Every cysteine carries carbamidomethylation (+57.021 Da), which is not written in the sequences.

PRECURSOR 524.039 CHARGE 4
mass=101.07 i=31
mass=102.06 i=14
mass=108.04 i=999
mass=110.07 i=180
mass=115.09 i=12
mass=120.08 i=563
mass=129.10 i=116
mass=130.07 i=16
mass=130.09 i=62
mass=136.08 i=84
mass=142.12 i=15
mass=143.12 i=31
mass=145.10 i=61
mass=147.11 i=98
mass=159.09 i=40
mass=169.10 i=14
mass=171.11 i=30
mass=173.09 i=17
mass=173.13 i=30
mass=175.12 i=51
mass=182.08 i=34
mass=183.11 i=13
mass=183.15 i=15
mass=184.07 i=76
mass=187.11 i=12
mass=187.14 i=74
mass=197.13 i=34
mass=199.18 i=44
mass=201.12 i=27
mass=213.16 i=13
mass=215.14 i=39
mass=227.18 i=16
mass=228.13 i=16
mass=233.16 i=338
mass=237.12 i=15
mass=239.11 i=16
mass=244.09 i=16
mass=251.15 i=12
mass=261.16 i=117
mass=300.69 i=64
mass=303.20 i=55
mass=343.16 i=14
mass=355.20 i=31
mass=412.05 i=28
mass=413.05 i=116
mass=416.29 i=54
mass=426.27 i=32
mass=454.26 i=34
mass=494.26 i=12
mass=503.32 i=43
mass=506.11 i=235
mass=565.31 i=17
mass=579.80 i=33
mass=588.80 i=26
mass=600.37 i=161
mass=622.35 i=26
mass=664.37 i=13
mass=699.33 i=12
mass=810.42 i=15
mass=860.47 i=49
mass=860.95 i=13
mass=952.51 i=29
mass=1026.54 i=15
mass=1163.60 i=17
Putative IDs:
  FIITAGDVIHSFAVPSLGVK with a sodium ion in place of a proton (+21.982 Da) (unlocalised) (40%)
Measured neutral mass: 2092.127 Da
Fragment annotation:
120.08 → imm(F)
233.16 → a2
110.07 → imm(H)
600.37 → y6
261.16 → b2
129.10 → y1-18
147.11 → y1
187.14 → internal IT-28
300.69 → y6^2
130.09 → y1-17
145.10 → internal TA-28
303.20 → y3
416.29 → y4
199.18 → internal II-28
503.32 → y5
215.14 → internal IT
454.26 → internal PSLGV
197.13 → internal VP
579.80 → b11-18^2
143.12 → internal AV-28
355.20 → internal AVPS
173.13 → internal SL-28
171.11 → internal AV
952.51 → b9
201.12 → internal SL
588.80 → b11^2
173.09 → internal TA
227.18 → internal II
213.16 → internal VI
183.11 → internal SL-18
251.15 → internal IH

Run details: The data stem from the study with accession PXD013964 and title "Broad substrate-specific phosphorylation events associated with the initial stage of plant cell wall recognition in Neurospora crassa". Sample source (organism): Neurospora crassa. Proteolytic enzyme: trypsin. Measurements were performed with Q Exactive as the instrument.